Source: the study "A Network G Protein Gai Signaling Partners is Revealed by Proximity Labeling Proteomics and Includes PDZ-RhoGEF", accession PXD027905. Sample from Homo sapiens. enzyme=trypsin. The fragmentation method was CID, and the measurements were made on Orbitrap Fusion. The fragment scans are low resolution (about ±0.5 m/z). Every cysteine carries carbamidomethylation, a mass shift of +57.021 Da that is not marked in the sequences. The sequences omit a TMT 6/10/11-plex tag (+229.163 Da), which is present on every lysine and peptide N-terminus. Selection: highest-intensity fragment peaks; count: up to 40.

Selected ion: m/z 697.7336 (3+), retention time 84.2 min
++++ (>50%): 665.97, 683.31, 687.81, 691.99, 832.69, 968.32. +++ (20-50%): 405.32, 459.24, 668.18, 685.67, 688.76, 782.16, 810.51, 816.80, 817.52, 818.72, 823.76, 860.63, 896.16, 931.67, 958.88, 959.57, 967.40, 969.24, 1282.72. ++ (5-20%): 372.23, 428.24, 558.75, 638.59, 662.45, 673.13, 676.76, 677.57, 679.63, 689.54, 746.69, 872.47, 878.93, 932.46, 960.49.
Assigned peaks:
* 428.24 = y4
* 872.47 = y9
* 959.57 = y10
* 1282.72 = y13
* 816.80 = y16²⁺
* 860.63 = y17²⁺
* 896.16 = y18²⁺
* 372.23 = b2
* 459.24 = b3
* 405.32 = b6²⁺
* 746.69 = b13²⁺
* 782.16 = b14²⁺
* 832.69 = b15²⁺
* 958.88 = b18²⁺
* 823.76 = b15-H2O²⁺
* 691.99 = prec-H2O³⁺
* 960.49 = y10 isotope
Best candidate: AASPPRPLLSNASATPVGR, probability 99%
Chemical formula: C88[13C]4H156N27[15N]O27 | Monoisotopic mass: 2090.1799 Da | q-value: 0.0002 | Protein: Anillin (ANLN, Q9NQW6) | Residues: 180-198